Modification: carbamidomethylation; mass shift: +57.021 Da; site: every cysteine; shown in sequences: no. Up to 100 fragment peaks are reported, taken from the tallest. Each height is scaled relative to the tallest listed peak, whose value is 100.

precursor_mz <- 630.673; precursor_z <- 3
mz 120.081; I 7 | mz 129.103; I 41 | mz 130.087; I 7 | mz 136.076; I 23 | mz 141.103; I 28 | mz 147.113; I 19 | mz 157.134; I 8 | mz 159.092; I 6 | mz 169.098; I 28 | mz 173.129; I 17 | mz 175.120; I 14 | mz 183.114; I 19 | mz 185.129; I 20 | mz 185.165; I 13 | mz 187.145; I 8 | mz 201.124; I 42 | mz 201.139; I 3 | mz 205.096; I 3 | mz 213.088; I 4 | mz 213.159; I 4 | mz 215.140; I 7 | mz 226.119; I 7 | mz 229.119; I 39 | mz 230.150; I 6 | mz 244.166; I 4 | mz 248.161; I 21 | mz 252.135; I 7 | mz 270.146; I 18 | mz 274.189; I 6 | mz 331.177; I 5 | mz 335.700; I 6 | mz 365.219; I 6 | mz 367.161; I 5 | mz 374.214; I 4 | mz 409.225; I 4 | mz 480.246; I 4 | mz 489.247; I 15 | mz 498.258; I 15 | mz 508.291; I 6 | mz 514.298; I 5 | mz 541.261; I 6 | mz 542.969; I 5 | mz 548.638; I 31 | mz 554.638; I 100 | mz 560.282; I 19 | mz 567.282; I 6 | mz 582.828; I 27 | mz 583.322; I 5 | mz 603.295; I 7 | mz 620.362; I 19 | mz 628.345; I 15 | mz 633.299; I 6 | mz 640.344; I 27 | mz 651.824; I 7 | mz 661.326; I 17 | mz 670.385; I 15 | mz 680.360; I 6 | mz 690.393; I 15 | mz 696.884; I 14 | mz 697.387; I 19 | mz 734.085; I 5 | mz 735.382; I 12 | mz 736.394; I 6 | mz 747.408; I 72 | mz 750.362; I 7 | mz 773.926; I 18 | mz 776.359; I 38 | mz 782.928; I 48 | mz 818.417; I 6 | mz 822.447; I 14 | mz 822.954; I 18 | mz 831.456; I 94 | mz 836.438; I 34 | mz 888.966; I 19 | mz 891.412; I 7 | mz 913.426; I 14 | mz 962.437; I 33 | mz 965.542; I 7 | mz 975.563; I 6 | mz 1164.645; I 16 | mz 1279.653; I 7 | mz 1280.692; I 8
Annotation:
  147.113 y(1) +K
  248.161 y(2) +T
  620.362 y(6)
  836.438 y(8) +TD
  1164.645 y(11) +SLK
  582.828 y(11)²⁺
  640.344 y(12)²⁺ +D
  696.884 y(13)²⁺ +I
  747.408 y(14)²⁺ +T
  782.928 y(15)²⁺ +A
  831.456 y(16)²⁺ +P
  554.638 y(16)³⁺
  888.966 y(17)²⁺ +D
  229.119 b(2) +ID
  498.258 b(5) +PAT
  129.103 y(1)-H2O
  130.087 y(1)-NH3
  230.150 y(2)-H2O
  773.926 y(15)-H2O²⁺
  822.447 y(16)-H2O²⁺
  480.246 b(5)-H2O
  201.124 a(2)
  141.103 int(PA-CO)
  169.098 int(PA)
  187.145 int(TI-CO)
  213.088 int(DP)
  215.140 int(TI)
  252.135 int(PAT-H2O)
  270.146 int(PAT)
  697.387 y(13)²⁺ M+1
  822.954 y(16)-H2O²⁺ M+1
Shortlist:
  IDPATIDSLKTDSATLTK, 0.99
PTMs: none | Chemical formula: C81H140N20O31 | Calculated mass: 1888.9993 Da | Explained intensity: 61% | Bonds covered: 11 of 17 | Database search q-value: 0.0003

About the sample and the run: Protein cleavage by trypsin. Instrument: Q Exactive, HCD.